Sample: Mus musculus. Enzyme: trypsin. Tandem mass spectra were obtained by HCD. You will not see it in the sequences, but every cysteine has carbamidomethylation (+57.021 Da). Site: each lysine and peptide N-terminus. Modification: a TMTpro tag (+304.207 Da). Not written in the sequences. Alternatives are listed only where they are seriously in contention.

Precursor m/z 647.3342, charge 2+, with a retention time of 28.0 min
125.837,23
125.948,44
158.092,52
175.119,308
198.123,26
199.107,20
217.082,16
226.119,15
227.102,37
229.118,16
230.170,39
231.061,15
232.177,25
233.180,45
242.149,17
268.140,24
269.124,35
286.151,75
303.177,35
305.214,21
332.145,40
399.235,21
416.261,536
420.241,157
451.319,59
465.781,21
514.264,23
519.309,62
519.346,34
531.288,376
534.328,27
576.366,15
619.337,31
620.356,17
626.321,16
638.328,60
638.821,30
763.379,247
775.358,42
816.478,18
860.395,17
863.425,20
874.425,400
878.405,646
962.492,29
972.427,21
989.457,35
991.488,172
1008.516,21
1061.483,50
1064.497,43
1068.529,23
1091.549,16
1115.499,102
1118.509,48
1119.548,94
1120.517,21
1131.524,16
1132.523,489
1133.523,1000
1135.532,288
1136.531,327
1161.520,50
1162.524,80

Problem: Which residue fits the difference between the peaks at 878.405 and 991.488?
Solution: The gap comes to 113.083. The residue that fits is leucine or isoleucine (L/I), residue mass 113.084.

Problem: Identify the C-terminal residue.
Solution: R, arginine.

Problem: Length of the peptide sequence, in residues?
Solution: 8 amino acid residues.

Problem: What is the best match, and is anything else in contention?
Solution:
#1 DVEDDLQR 99%

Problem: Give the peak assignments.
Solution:
- 158.092: y1-17
- 175.119: y1
- 229.118: internal-VE
- 231.061: internal-DD
- 242.149: internal-LQ
- 286.151: y2-17
- 303.177: y2
- 305.214: whole tag
- 399.235: y3-17
- 416.261: y3
- 420.241: b1
- 514.264: y4-17
- 519.309: b2
- 531.288: y4
- 620.356: a3
- 638.328: prec-18^2
- 638.821: prec-17^2
- 763.379: b4
- 775.358: y6
- 860.395: b5-18
- 874.425: y7
- 878.405: b5
- 991.488: b6
- 1091.549: a7
- 1119.548: b7

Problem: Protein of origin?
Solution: N-alpha-acetyltransferase 35, NatC auxiliary subunit (Naa35, Q6PHQ8), residues 199 to 206.

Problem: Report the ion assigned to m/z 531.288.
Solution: Peak m/z 531.288 -> y4: the last 4 residues (DLQR), charge 1+.

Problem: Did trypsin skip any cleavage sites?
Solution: No.